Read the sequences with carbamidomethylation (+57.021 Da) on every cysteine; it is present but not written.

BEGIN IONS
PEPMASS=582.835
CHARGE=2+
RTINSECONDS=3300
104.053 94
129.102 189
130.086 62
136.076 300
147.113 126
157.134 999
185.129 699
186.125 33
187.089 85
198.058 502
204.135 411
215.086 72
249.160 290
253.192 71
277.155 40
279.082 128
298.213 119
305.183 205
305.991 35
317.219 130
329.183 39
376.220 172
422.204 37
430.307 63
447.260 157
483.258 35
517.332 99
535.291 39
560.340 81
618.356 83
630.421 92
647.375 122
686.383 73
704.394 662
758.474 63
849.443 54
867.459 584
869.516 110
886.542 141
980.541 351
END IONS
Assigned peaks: {"y(1)": 147.113, "y(2)": 204.135, "y(3)": 305.183, "y(4)": 376.220, "y(5)": 447.260, "y(6)": 560.340, "y(7)": 647.375, "y(8)": 704.394, "y(9)": 867.459, "y(10)": 980.541, "b(2)": 185.129, "b(3)": 298.213, "y(1)-H2O": 129.102, "y(1)-NH3": 130.086, "y(2)-H2O": 186.125, "y(8)-H2O": 686.383, "y(9)-H2O": 849.443, "a(2)": 157.134, "int(LY-CO)": 249.160, "int(LY)": 277.155, "int(GSLA)": 329.183, "Y immonium": 136.076}
Top candidate: AILYGSLAATGK (99%)
Modified residues: none
Monoisotopic mass: 1163.6550 Da
Intensity explained: 75%
Cleavages seen: 10 of 11
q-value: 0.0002
Organism: Clostridioides difficile
Apparently also in the isolation window: MM[Oxidation]QQLSLLGK (2+, m/z 582.81): b(2) 279.082, y(3) 317.219, y(5) 517.332, y(6) 630.421, y(7) 758.474, y(8) 886.542

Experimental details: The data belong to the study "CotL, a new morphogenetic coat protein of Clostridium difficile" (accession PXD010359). Organism: Clostridioides difficile 630. The sample: strain: 630; material: spores; extract: total spore proteins, urea 8 M. Digestion protease: trypsin. Fragmentation by HCD; spectra measured on Q Exactive HF.